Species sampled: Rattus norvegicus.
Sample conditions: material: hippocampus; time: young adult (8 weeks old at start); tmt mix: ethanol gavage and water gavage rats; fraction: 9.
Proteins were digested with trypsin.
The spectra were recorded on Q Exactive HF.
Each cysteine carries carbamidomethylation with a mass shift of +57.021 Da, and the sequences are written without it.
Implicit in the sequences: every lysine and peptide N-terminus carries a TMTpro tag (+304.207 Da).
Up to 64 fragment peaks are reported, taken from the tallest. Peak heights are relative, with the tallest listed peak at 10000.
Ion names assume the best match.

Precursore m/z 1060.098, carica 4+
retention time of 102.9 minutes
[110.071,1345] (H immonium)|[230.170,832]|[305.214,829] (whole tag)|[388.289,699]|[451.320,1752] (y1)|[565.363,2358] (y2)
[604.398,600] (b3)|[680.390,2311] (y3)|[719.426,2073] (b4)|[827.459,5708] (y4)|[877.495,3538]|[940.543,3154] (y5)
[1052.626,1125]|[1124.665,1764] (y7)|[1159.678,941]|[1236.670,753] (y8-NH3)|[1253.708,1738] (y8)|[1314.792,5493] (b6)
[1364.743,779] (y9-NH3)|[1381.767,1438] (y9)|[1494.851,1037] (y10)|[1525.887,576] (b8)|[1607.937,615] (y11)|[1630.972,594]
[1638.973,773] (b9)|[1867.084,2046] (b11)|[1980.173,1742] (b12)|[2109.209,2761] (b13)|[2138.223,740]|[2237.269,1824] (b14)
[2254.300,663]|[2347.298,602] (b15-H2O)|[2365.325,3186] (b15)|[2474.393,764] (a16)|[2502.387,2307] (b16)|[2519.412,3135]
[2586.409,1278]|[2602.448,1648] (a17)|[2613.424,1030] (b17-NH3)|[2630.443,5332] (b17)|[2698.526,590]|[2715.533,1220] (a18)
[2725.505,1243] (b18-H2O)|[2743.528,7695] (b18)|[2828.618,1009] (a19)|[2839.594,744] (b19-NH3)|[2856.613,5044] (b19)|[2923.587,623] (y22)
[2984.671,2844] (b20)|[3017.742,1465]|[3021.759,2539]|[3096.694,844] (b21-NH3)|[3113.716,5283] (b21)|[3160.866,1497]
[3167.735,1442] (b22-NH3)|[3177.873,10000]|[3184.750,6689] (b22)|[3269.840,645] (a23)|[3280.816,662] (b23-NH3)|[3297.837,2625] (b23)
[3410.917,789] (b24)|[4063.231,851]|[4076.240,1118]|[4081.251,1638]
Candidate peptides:
1. SIVDYKPNLDLLEQQHQLIQEALIFDNK (0.99)
Formula: C174[13C]21H313N41[15N]6O56 | Share of listed intensity explained: 75% | Precursor neutral mass: 4236.363 Da